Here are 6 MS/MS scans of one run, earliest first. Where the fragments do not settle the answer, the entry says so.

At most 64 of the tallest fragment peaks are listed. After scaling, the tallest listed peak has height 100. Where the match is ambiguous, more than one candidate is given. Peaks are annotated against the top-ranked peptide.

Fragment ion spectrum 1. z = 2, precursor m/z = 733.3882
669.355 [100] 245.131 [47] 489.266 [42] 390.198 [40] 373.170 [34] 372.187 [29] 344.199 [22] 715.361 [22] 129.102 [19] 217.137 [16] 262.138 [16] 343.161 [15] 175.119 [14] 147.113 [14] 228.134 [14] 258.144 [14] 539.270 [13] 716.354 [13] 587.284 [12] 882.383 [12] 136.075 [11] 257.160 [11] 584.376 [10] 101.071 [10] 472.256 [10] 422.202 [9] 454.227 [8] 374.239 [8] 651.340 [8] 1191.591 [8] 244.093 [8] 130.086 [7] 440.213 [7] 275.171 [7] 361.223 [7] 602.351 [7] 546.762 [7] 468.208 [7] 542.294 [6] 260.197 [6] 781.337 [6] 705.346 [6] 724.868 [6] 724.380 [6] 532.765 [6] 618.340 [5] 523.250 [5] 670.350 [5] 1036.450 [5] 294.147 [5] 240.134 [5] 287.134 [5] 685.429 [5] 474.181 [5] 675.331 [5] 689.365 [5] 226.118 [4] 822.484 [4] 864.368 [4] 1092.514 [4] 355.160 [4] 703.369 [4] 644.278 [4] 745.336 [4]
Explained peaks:
147.113 → y1 +K
275.171 → y2 +Q
374.239 → y3 +V
584.376 → y5 +PI
685.429 → y6 +T
822.484 → y7 +H
644.278 → b6
781.337 → b7 +H
882.383 → b8 +T
1092.514 → b10 +PI
546.762 → b10^2
1191.591 → b11 +V
129.102 → y1-18
130.086 → y1-17
257.160 → y2-18
258.144 → y2-17
864.368 → b8-18
294.147 → a3
724.380 → precursor-18^2
724.868 → precursor-17^2
101.071 → imm(Q)
136.075 → imm(Y)
Sequence: GTYQGHHTPIVQK
Probability correct: 90%

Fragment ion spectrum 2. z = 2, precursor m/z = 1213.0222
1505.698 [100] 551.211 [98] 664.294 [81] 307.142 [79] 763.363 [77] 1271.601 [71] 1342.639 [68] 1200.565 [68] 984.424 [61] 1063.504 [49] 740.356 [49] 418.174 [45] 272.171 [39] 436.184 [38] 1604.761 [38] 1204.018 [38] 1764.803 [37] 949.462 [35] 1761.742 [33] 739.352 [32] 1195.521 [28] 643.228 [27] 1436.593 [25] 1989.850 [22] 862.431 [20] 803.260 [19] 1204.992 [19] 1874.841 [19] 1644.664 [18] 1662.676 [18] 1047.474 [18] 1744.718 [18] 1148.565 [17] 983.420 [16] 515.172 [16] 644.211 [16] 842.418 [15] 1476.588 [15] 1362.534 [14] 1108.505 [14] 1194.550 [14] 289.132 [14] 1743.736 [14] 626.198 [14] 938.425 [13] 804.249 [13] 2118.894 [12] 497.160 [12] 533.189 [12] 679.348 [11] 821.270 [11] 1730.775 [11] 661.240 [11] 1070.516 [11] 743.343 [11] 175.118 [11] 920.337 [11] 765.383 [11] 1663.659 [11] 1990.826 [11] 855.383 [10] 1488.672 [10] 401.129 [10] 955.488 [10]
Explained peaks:
307.142 → y2 +C[Carbamidomethyl]K
436.184 → y3 +E
551.211 → y4 +D
664.294 → y5 +I
763.363 → y6 +V
862.431 → y7 +V
949.462 → y8 +S
1063.504 → y9 +N
1200.565 → y10 +H
1271.601 → y11 +A
1342.639 → y12 +A
1505.698 → y13 +Y
1604.761 → y14 +V
1764.803 → y15 +C[Carbamidomethyl]
1047.474 → y18^2 +SNQ
661.240 → b6
821.270 → b7 +C[Carbamidomethyl]
920.337 → b8 +V
1362.534 → b12
1476.588 → b13 +N
1662.676 → b15 +SV
1761.742 → b16 +V
1874.841 → b17 +I
1989.850 → b18 +D
2118.894 → b19 +E
289.132 → y2-18
418.174 → y3-18
1488.672 → y13-17
938.425 → y16-17^2
401.129 → b4-18
515.172 → b5-18
643.228 → b6-18
644.211 → b6-17
803.260 → b7-18
804.249 → b7-17
1644.664 → b15-18
1743.736 → b16-18
1744.718 → b16-17
1204.018 → precursor-18^2
Sequence: ESN[Deamidated]SNQC[Carbamidomethyl]VYAAHNSVVIDEC[Carbamidomethyl]K
Probability correct: 90%

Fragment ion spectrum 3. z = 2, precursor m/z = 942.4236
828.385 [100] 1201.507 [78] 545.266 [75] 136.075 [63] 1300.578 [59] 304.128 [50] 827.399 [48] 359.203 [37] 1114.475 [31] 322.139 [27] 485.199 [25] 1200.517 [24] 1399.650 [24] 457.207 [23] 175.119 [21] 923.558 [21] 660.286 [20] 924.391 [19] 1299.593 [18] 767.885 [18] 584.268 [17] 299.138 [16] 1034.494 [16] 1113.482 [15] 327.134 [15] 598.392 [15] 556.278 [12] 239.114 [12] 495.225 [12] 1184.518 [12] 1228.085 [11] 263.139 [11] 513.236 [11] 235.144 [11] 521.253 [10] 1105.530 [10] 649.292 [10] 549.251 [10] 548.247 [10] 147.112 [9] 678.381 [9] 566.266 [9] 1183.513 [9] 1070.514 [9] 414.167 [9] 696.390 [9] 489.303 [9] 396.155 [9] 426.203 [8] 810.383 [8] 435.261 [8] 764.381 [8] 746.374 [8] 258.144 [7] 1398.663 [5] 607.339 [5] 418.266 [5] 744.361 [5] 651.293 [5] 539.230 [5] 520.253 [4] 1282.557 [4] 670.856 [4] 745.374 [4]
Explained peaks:
175.119 → y1 +R
359.203 → y3 +PS
545.266 → y5 +GE
660.286 → y6 +N[Deamidated]
828.385 → y8 +PA
1114.475 → y11 +GND
1201.507 → y12 +S
1300.578 → y13 +V
1399.650 → y14 +V
322.139 → b3 +ASY
485.199 → b4 +Y
584.268 → b5 +V
827.399 → b8 +VSG
810.383 → y8-18
1183.513 → y12-18
1282.557 → y13-18
304.128 → b3-18
566.266 → b5-18
457.207 → a4
556.278 → a5
235.144 → internal YV-28
263.139 → internal YV
299.138 → internal YY-28
327.134 → internal YY
396.155 → internal SYY-18
414.167 → internal SYY
426.203 → internal YYV
513.236 → internal SYYV
136.075 → imm(Y)
1184.518 → y12-18 iso1
Sequence: ASYYVVSGNDPAN[Deamidated]GEPSR
Probability correct: 98%

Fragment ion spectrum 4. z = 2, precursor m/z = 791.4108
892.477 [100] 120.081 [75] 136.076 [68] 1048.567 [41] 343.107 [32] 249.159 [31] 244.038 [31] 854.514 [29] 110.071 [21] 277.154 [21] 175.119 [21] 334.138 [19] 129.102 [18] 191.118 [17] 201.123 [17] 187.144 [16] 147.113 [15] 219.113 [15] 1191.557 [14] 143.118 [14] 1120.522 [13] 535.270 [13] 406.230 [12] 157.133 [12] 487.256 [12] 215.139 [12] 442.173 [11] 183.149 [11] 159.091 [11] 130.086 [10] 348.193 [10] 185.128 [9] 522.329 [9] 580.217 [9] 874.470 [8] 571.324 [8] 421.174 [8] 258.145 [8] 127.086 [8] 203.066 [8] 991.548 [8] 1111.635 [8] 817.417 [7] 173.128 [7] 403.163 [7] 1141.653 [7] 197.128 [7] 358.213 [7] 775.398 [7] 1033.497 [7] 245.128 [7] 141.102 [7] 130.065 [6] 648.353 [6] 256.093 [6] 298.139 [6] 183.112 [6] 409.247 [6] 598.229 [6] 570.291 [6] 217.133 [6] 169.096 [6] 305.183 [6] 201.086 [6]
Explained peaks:
147.113 → y1 +K
305.183 → y3 +SA
406.230 → y4 +T
535.270 → y5 +E
648.353 → y6 +L
892.477 → y8 +PF
991.548 → y9 +V
1048.567 → y10 +G
219.113 → b2 +FA
334.138 → b3 +D
421.174 → b4 +S
129.102 → y1-18
130.086 → y1-17
201.123 → y2-17
874.470 → y8-18
403.163 → b4-18
191.118 → a2
258.145 → internal SLG
358.213 → internal PFL
487.256 → internal PFLE
120.081 → imm(F)
Sequence: FADSLGVPFLETSAK
Probability correct: 99%

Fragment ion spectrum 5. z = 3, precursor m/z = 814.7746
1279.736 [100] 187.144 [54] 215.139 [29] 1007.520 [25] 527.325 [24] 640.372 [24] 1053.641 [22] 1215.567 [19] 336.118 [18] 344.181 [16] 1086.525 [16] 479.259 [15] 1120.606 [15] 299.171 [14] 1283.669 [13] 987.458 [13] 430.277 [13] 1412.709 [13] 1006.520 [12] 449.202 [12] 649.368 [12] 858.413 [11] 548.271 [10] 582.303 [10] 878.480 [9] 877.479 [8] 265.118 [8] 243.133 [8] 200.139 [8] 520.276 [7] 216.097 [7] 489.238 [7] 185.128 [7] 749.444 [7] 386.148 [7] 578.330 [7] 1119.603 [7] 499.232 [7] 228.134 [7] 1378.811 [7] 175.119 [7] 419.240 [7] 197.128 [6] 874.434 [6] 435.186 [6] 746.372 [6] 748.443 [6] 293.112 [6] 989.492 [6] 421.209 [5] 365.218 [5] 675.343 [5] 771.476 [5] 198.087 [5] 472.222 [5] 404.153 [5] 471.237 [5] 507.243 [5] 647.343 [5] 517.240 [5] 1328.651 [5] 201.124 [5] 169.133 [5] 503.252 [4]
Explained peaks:
175.119 → y1 +R
430.277 → y4 +AAL
771.476 → y7 +IID
1053.641 → y9 +PK[Carbamidomethyl]
527.325 → y9^2
1279.736 → y11 +PE
640.372 → y11^2
1378.811 → y12 +V
517.240 → b5
386.148 → b4-18
499.232 → b5-18
336.118 → internal GYD
435.186 → internal VGYD
449.202 → internal GYDL
Sequence: GMNTLVGYDLVPEPK[Carbamidomethyl]IIDAALR
Probability correct: 40%

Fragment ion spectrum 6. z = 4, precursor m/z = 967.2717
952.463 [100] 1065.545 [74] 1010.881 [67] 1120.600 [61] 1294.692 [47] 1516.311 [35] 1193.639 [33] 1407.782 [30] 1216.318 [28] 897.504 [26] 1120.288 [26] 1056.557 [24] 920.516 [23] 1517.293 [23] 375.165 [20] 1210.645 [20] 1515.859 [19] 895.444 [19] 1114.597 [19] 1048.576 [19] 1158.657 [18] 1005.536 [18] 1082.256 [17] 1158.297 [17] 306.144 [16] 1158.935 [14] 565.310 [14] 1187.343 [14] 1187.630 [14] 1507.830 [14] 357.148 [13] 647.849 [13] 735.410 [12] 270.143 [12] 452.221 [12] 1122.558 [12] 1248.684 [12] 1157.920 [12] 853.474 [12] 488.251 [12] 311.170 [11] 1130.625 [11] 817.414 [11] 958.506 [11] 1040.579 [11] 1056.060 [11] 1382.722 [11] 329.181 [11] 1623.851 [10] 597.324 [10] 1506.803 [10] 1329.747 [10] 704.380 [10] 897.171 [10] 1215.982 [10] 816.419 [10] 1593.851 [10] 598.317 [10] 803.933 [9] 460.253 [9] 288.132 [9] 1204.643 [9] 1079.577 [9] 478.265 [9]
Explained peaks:
452.221 → y3 +NYR
565.310 → y4 +L
735.410 → y6 +GI
895.444 → y7 +C[Carbamidomethyl]
952.463 → y8 +G
1065.545 → y9 +L
1193.639 → y10 +K
597.324 → y10^2
1294.692 → y11 +T
647.849 → y11^2
1407.782 → y12 +L
704.380 → y12^2
1593.851 → y14 +SV
1210.645 → y21^2
897.171 → y23^3 +LR
1010.881 → y26^3 +PED
1048.576 → y27^3 +L
1082.256 → y28^3 +T
1120.288 → y29^3 +N
1215.982 → y32^3 +SSL
306.144 → b3 +AFS
1056.060 → b19^2
1506.803 → y26-18^2
288.132 → b3-18
375.165 → b4-18
488.251 → b5-18
816.419 → b8-18
817.414 → b8-17
311.170 → internal LNT-18
329.181 → internal LNT
897.504 → y23^3 iso1
1056.557 → b19^2 iso1
1216.318 → y32^3 iso1
Sequence: AFSSLNTLPEDLRPIVPLFC[Carbamidomethyl]SVLTKLGC[Carbamidomethyl]GILNYR at M+2
Probability correct: 95%

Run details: Species: Mus musculus. Sample details: genotype: wild type. Protease: trypsin. Instrument: Q Exactive Plus (fragmentation by HCD).